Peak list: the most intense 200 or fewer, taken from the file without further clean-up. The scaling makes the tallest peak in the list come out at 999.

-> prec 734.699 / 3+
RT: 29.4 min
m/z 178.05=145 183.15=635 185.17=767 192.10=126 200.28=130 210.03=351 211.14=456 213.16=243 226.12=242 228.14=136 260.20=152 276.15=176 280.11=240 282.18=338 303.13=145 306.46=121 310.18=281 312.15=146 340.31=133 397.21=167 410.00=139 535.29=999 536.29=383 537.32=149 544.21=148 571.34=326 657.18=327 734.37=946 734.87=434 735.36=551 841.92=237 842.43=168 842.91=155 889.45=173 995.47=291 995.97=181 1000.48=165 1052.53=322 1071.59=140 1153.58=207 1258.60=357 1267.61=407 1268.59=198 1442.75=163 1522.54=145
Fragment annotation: y2 +EK at 276.15 | y8 at 889.45 | y9 +Y at 1052.53 | y10 +T at 1153.58 | y11 +N at 1267.61 | y15++ at 841.92 | y17++ +C(cam)F at 995.47 | b2 +VL at 213.16 | b15++ at 842.91 | a2 at 185.17 | int. SNT at 303.13 | y15++ iso1 at 842.43 | y17++ iso1 at 995.97
Peptide call: VLC(cam)FSNTLNTYEGKGIEEK
Confidence: fairly high, 90%
Runners-up: none in contention
Molecular formula: C96H152N24O33S; Calculated monoisotopic mass: 2201.0674 Da; Intensity explained: 27%; Bond coverage: 8 of 18; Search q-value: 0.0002; Observed mass: 2201.075 Da

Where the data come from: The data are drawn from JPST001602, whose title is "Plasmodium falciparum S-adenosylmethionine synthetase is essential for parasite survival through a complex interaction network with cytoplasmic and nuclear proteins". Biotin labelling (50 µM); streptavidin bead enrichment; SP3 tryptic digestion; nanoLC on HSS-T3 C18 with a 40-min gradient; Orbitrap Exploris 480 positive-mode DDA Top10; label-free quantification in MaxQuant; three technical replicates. Experimental condition: organism: Plasmodium falciparum; strain: NF54; extract: streptavidin pull-down of biotinylated proteins; method: nanoLC-MS/MS Orbitrap Exploris 480 DDA positive mode. The peptides come from proteins digested with trypsin. MS2 fragmentation method: HCD.